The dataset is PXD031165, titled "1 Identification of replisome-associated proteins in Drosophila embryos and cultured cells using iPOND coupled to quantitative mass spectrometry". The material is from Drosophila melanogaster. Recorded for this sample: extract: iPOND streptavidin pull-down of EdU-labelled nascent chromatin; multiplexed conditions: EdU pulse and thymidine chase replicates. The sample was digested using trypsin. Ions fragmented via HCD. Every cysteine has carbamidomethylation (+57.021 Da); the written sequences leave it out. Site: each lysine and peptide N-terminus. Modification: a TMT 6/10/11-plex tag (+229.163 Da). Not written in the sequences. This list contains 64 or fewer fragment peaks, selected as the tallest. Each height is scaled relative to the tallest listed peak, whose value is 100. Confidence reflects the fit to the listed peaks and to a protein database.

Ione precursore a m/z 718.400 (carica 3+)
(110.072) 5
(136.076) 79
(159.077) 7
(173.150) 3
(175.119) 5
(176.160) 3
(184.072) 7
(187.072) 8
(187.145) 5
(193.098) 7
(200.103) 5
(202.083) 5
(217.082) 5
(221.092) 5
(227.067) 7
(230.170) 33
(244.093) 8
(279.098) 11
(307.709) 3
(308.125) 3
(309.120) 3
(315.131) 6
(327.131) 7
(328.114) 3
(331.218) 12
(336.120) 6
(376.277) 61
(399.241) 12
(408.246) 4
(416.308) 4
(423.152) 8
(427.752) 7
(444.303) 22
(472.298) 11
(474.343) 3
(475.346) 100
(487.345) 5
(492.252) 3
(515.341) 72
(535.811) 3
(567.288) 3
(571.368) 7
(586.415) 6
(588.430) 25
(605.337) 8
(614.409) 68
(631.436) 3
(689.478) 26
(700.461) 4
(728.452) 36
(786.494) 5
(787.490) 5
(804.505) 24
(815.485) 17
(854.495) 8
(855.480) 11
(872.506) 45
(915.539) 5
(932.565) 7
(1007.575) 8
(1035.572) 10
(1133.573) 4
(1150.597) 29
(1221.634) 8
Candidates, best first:
1) TLAVNSGYDAQDTIVK - 99%
Elemental formula: C89[13C]8H159N21[15N]2O31
Calculated monoisotopic mass: 2152.1781 Da
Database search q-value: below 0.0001
Source protein: Chaperonin containing TCP1 subunit 6 (CCT6, Q9VXQ5)
Position in protein: 452-467
Protein's organism: Drosophila melanogaster
Ions assigned:
376.277: y1+
475.346: y2+
588.430: y3+
689.478: y4+
804.505: y5+
932.565: y6+
331.218: b1+
444.303: b2+
515.341: b3+
614.409: b4+
728.452: b5+
815.485: b6+
872.506: b7+
1035.572: b8+
1150.597: b9+
1221.634: b10+
786.494: y5-H2O+
915.539: y6-NH3+
854.495: b7-H2O+
855.480: b7-NH3+
1133.573: b9-NH3+
416.308: a2+
487.345: a3+
586.415: a4+
700.461: a5+
787.490: a6+
1007.575: a8+
159.077: int(DA-CO)
184.072: int(NS-H2O)
187.072: int(DA)
193.098: int(GY-CO)
200.103: int(AQ)
202.083: int(NS)
217.082: int(DT)
221.092: int(GY)
244.093: int(QD)
279.098: int(YD)
308.125: int(SGY)
315.131: int(DAQ)
336.120: int(GYD)
423.152: int(SGYD)
136.076: Y immonium
230.170: whole tag